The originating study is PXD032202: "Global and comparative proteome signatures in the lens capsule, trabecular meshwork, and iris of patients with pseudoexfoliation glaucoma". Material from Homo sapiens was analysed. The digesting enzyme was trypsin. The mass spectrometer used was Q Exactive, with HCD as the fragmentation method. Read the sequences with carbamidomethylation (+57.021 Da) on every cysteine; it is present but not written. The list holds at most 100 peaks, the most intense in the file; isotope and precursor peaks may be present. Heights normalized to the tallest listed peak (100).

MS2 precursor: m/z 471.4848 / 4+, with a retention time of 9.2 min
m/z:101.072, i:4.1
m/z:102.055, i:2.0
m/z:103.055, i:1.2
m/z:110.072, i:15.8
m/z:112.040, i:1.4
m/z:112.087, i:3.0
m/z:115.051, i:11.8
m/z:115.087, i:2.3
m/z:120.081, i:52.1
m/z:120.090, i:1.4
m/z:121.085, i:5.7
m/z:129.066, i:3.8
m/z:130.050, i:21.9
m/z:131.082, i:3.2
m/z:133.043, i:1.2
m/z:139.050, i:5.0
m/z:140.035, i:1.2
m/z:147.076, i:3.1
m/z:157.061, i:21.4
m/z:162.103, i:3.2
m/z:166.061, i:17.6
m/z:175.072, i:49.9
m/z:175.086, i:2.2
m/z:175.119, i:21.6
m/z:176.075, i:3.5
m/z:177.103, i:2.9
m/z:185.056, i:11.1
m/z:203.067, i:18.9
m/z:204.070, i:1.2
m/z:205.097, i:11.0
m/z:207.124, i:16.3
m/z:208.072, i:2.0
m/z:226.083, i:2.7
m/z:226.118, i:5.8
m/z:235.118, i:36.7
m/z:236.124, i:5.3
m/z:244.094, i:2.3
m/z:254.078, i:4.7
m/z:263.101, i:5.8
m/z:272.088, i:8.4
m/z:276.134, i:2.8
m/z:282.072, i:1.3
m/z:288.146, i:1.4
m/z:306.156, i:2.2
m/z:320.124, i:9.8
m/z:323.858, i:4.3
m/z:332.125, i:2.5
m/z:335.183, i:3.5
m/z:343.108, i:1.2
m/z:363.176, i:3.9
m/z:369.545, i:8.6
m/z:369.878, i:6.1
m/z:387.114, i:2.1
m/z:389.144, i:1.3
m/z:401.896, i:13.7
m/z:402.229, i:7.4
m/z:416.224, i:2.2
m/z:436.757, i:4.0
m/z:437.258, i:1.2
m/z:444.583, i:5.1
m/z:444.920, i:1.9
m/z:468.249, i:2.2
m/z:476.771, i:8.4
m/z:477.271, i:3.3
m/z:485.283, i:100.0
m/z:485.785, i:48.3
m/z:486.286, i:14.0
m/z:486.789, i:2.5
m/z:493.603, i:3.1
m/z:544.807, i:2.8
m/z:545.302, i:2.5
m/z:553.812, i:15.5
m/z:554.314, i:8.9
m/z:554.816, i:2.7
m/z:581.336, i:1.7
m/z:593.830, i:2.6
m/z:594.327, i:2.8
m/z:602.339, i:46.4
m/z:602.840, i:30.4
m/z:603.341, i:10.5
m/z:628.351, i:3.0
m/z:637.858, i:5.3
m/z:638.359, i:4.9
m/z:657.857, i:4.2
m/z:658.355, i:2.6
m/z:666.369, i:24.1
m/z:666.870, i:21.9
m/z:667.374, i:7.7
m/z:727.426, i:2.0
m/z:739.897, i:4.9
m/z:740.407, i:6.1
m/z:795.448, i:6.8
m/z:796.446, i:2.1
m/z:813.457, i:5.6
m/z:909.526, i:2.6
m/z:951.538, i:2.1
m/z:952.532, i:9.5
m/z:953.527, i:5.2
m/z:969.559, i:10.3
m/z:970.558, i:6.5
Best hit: DSSDFGAPHPQVQSVRR
Conf.: 99%
Mods: none; Elemental formula: C79H123N27O27; Monoisotopic mass: 1881.9082 Da; Mass error: +1.0 ppm; Bond coverage: 9 of 16; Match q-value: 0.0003; From protein: Beta-crystallin B2 (CRYBB2, P43320); Location: 173-189; Precursor neutral mass: 1881.910 Da; Residues whose order the peaks leave open: D1-S2, S3-D4, Q11-R16
Assignments:
485.283: y8 2+
120.081: F immonium
175.072: a2
485.785: y8 2+ M+1
602.339: y10 2+
235.118: PH internal
602.840: y10 2+ M+1
666.369: y12 2+
666.870: y12 2+ M+1
175.119: y1
203.067: b2
207.124: PH-CO internal
110.072: H immonium
553.812: y9 2+
486.286: y8 2+ M+2
401.896: y10 3+
185.056: b2-H2O
205.097: FG internal
603.341: y10 2+ M+2
969.559: y8
320.124: DFG internal
952.532: y8-NH3
554.314: y9 2+ M+1
369.545: y9 3+
272.088: b3-H2O
476.771: y8-NH3 2+
667.374: y12 2+ M+2
402.229: y10 3+ M+1
970.558: y8 M+1
369.878: y9 3+ M+1
226.118: PQ internal
263.101: DF internal
121.085: F immonium M+1
637.858: y11 2+
953.527: y8-NH3 M+1
444.583: y12 3+
638.359: y11 2+ M+1
739.897: y13 2+
323.858: y8 3+
657.857: y12-NH3 2+
101.072: Q immonium
436.757: y7 2+
363.176: HPQ internal
129.066: GA internal
176.075: a2 M+1
477.271: y8-NH3 2+ M+1
493.603: y13 3+
628.351: y5-NH3
112.087: R-NH3 immonium
177.103: FG-CO internal
594.327: y10-NH3 2+ M+1
276.134: FGA internal
544.807: y9-H2O 2+
554.816: y9 2+ M+2
658.355: y12-NH3 2+ M+1
593.830: y10-NH3 2+
545.302: y9-NH3 2+
486.789: y8 2+ M+3
306.156: APH internal
387.114: b4-H2O
727.426: y6-NH3
444.920: y12 3+ M+1
437.258: y7 2+ M+1
204.070: b2 M+1